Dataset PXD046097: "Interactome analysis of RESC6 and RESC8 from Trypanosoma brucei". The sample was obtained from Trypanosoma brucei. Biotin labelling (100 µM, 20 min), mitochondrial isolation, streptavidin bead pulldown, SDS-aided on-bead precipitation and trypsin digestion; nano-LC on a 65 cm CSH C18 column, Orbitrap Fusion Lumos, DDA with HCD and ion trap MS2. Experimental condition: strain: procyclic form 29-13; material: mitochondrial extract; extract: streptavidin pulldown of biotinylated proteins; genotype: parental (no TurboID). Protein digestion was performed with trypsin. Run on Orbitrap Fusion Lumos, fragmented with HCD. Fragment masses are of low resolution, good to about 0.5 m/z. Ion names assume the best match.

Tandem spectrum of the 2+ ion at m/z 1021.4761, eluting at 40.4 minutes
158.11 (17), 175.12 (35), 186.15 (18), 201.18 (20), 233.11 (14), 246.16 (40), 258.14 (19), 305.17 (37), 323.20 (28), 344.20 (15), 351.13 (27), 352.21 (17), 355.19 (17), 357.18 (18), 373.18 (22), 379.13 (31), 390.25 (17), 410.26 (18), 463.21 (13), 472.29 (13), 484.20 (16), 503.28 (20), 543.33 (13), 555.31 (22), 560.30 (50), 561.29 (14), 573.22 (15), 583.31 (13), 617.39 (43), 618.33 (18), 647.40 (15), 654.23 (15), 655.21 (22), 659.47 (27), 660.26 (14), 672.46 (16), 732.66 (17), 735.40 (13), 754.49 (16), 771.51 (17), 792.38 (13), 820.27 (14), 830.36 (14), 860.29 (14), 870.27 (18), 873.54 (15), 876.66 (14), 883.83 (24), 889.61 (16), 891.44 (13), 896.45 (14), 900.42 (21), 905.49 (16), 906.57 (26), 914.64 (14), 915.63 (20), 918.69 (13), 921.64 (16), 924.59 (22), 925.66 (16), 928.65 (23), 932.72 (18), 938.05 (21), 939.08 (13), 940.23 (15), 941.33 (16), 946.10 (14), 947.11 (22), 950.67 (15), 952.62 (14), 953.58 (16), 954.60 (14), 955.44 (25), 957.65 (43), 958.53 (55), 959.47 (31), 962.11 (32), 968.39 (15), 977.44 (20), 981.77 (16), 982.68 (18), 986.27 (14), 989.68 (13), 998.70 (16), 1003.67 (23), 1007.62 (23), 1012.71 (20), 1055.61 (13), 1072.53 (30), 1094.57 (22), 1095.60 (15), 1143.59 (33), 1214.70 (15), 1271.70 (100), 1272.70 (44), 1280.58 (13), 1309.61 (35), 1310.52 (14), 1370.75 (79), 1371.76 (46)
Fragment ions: [(175.12, "y1+ +R"), (390.25, "y4+ +GAS"), (503.28, "y5+ +L"), (617.39, "y6+ +N"), (958.53, "y9+ +PED"), (1072.53, "y10+ +N"), (1143.59, "y11+ +A"), (1214.70, "y12+ +A"), (1271.70, "y13+ +G"), (1370.75, "y14+ +V"), (735.40, "y15++ +V"), (921.64, "y19++"), (201.18, "b2+ +AE"), (258.14, "b3+ +G"), (573.22, "b6+ +ADE"), (672.46, "b7+ +V"), (771.51, "b8+ +V"), (158.11, "y1-NH3+"), (373.18, "y4-NH3+"), (555.31, "b6-H2O+"), (654.23, "b7-H2O+"), (1012.71, "p-H2O++"), (618.33, "y6+ isotope"), (959.47, "y9+ isotope"), (1272.70, "y13+ isotope"), (1371.76, "y14+ isotope")]
Peptide call: AEGADEVVGAANPEDNLGASR (0.99)
Modifications: none
Molecular formula: C82H132N26O35
Calculated monoisotopic mass: 2040.9348 Da
Error: +1.4 ppm
Backbone bonds with an ion: 13 of 20
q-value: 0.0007
From protein: Uncharacterized protein (Tb08.26A17.70, Q57XG0)
Protein's organism: Trypanosoma brucei
Precursor neutral mass: 2040.938 Da
Order not shown by the fragments: A1-E2, A4-E6, P13-D15, G18-S20